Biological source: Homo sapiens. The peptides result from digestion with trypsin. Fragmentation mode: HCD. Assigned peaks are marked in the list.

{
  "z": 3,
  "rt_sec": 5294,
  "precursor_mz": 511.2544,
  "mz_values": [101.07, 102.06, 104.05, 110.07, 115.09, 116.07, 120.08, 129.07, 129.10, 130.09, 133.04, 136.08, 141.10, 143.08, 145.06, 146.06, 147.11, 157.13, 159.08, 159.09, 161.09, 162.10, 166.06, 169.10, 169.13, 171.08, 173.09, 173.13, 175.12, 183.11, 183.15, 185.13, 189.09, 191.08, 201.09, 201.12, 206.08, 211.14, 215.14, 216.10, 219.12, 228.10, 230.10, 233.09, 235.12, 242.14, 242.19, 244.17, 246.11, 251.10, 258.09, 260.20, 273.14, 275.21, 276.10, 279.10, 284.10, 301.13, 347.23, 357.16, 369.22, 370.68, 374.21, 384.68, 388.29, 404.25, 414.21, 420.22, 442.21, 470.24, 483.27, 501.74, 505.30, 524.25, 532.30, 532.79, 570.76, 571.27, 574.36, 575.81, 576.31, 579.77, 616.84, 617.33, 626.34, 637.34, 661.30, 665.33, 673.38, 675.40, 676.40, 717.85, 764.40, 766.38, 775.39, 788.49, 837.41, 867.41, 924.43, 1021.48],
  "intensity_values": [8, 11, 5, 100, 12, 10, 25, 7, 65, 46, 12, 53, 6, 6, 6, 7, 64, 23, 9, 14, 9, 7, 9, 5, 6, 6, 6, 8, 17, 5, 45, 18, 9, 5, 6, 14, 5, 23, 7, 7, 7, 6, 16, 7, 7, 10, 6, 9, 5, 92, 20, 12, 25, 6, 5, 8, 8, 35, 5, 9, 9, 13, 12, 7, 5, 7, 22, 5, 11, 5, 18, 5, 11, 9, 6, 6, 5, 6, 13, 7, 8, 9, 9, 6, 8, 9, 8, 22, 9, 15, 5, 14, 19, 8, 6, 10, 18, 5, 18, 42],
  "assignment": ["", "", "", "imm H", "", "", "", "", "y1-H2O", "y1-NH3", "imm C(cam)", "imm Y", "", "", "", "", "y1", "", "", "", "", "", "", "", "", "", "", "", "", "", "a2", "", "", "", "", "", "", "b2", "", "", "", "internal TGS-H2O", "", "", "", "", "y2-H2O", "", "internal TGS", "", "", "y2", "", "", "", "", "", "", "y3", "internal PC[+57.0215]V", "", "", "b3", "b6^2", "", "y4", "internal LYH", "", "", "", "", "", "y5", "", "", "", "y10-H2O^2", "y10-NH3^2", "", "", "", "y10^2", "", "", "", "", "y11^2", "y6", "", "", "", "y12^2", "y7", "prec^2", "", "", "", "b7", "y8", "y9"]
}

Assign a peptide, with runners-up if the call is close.
PLYHPC[+57.0215]VC[+57.0215]TGSIK
Certainty: 99%

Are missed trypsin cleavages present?
Zero.

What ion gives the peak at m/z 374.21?
It is b3 at m/z 374.21: the first 3 residues (PLY), charge 1+.